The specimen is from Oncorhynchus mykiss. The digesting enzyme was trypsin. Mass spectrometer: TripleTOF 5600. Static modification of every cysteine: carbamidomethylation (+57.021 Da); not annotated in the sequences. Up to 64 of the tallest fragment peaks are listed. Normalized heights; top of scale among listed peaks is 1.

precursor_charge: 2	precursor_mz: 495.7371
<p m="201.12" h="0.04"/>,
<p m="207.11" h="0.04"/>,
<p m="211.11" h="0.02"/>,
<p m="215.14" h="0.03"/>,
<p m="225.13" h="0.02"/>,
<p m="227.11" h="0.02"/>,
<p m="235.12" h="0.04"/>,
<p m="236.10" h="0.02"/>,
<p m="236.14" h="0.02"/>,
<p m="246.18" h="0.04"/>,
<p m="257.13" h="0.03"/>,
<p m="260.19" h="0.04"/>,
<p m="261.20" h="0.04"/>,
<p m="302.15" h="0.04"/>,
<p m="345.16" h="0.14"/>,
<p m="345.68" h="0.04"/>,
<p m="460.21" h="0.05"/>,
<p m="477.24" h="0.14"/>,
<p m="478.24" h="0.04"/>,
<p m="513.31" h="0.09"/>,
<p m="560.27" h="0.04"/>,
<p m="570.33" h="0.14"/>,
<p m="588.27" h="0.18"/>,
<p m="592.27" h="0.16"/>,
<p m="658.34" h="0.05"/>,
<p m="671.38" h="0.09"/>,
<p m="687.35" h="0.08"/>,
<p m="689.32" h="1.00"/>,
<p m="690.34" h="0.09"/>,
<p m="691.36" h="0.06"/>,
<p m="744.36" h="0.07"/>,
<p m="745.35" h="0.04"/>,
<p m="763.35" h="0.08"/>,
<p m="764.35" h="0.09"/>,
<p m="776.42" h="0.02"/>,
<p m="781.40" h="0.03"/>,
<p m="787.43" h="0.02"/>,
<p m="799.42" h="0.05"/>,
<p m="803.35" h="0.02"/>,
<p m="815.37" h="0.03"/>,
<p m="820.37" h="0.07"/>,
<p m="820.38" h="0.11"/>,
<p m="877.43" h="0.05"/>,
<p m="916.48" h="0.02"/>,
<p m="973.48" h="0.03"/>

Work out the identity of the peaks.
{"y4": 477.24, "y5 +D": 592.27, "y6 +P": 689.32, "y6++": 345.16, "y7 +M": 820.37, "b3 +GLM": 302.15, "y4-NH3": 460.21, "y7-NH3": 803.35}

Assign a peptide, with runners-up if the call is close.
{"GLMPDNTSR": "98%"}

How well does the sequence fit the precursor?
Theoretical m/z = 495.7373, thus error = -0.4 ppm.

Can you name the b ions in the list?
b3.

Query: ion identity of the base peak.
m/z 689.32: y6, the last 6 residues (PDNTSR), charge 1+.